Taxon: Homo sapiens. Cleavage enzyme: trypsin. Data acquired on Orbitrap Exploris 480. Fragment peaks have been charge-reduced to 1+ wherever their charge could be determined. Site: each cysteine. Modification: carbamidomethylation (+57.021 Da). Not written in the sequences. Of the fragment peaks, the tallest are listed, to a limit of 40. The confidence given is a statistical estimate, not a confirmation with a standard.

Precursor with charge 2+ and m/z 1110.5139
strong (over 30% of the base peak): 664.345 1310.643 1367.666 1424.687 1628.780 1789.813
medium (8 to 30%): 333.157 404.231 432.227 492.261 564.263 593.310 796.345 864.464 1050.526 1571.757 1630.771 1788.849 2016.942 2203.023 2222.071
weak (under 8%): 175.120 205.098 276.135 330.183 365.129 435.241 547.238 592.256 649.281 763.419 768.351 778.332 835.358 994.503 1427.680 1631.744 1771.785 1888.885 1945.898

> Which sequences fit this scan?
GFAGVCGFGGPYGETVATGPYR
Chance of being right: 99%

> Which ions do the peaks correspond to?
y1: 175.12
y3: 435.24
y4: 492.26
y5: 593.31
y6: 664.35
y7: 763.42
y8: 864.46
y10: 1050.53
y12: 1310.64
y13: 1367.67
y14: 1424.69
y15: 1571.76
y16: 1628.78
b2: 205.10
b3: 276.14
b4: 333.16
b5: 432.23
b6: 592.26
b7: 649.28
b8: 796.35
y17-NH3: 1771.79
b8-H2O: 778.33
b9-H2O: 835.36
a5: 404.23
a6: 564.26
a8: 768.35
internal-CGF: 365.13

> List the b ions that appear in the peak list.
b2, b3, b4, b5, b6, b7 and b8.

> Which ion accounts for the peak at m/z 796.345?
At m/z 796.345: b8, corresponding to the first 8 residues (GFAGVCGF), charge 1+.

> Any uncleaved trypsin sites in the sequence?
None were missed.

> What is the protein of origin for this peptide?
Constitutive coactivator of PPAR-gamma-like protein 1 (FAM120A, Q9NZB2), residues 887 to 908.